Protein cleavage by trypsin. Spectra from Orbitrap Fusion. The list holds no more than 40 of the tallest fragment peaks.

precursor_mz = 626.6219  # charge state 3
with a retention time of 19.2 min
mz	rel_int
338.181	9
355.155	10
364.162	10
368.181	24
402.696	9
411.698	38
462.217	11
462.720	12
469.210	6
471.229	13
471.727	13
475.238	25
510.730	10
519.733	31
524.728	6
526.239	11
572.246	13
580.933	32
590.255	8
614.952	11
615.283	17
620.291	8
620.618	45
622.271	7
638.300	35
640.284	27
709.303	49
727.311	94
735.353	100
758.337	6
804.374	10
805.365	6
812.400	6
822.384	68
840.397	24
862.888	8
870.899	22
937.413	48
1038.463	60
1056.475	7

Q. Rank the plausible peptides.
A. HPQYNSITDSPYHYR
Confidence in the match: 0.99
Other possibilities: n/a

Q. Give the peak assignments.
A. y2 at 338.181 | y3 at 475.238 | y4 at 638.300 | y5 at 735.353 | y5^2+ at 368.181 | y6 at 822.384 | y6^2+ at 411.698 | y7 at 937.413 | y7^2+ at 469.210 | y8 at 1038.463 | y8^2+ at 519.733 | y12^2+ at 758.337 | y14^2+ at 870.899 | y14^3+ at 580.933 | b4 at 526.239 | b5 at 640.284 | b6 at 727.311 | b6^2+ at 364.162 | b7 at 840.397 | b8^2+ at 471.229 | b9 at 1056.475 | b10^2+ at 572.246 | y4-H2O at 620.291 | y6-H2O at 804.374 | y6-NH3 at 805.365 | y6-H2O^2+ at 402.696 | y8-H2O^2+ at 510.730 | b5-H2O at 622.271 | b6-H2O at 709.303 | b6-H2O^2+ at 355.155 | b8-H2O^2+ at 462.217 | b8-NH3^2+ at 462.720 | a7 at 812.400 | parent-H2O^3+ at 620.618 | internal PQYNS at 590.255 | b8^2+ isotope at 471.727